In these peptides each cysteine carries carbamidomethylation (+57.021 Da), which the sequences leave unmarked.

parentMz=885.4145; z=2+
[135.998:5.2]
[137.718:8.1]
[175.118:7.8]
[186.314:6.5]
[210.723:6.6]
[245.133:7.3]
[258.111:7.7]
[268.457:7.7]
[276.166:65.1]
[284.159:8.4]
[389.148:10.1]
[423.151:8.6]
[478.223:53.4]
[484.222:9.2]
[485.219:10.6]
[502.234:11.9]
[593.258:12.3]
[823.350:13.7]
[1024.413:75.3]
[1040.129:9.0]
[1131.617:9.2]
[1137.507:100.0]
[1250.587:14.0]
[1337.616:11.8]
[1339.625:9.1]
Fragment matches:
175.118,y1 +R
276.166,y2 +T
478.223,y4 +SD
593.258,y5 +N(+0.98)
823.350,y7 +TE
1024.413,y9 +NS
1137.507,y10 +L
1250.587,y11 +I
1337.616,y12 +S
502.234,b5-H2O
Leading candidate: ISMTSILNSTEN(+0.98)SDTR [secure]
Monoisotopic mass: 1768.8149 Da; Backbone bonds with an ion: 9 of 15; Protein's organism: Trichoplusia ni; Order not shown by the fragments: I1-T4, N8-S9, T10-E11, S13-D14

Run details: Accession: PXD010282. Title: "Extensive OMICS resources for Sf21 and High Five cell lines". Species listed for the study: Spodoptera frugiperda and Trichoplusia ni. Sample conditions: strain: High Five; material: cells; extract: tryptic peptides, high pH reversed-phase prefractionated; method: MaxQuant Andromeda peak list, HCD FTMS. enzyme=trypsin. The peak lists were processed by MaxQuant, which moves fragments of known charge to their 1+ m/z.